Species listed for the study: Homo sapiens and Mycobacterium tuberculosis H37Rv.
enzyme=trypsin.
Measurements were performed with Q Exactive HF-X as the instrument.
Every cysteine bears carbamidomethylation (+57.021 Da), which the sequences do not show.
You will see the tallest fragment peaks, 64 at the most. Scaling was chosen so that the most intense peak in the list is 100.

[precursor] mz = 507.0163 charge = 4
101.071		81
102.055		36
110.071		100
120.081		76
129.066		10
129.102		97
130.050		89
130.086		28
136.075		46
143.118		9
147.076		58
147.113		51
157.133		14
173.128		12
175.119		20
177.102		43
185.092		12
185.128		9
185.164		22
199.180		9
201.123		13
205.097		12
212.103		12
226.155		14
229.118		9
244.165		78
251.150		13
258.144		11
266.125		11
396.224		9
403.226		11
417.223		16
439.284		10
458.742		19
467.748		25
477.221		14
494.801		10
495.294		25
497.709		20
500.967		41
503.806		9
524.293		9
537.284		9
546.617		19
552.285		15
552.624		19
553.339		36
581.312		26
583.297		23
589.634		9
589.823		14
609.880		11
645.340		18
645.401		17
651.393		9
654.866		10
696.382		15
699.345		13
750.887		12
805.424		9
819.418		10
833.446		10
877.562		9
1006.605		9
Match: GFQHLLHTLNQPNHQLQ, 99%
Modified residues: none | Formula: C90H137N29O25 | Explained intensity: 45% | Bonds covered: 11 of 16 | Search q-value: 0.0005 | Protein: Alpha-1-antiproteinase (SERPINA1, P34955) | Position in protein: 117-133 | Specificity: one end was not made by the enzyme
Peak labels: 101.071 Q immonium; 110.071 H immonium; 120.081 F immonium; 129.066 y1-H2O; 130.050 y1-NH3; 147.076 y1; 177.102 a2; 205.097 b2; 417.223 b7 2+; 458.742 b8-H2O 2+; 467.748 b8 2+; 477.221 int. QPNH; 524.293 b9 2+; 546.617 b14 3+; 581.312 b10 2+; 583.297 b5; 645.340 b11 2+; 696.382 b6; 750.887 b13 2+; 819.418 b14 2+; 833.446 b7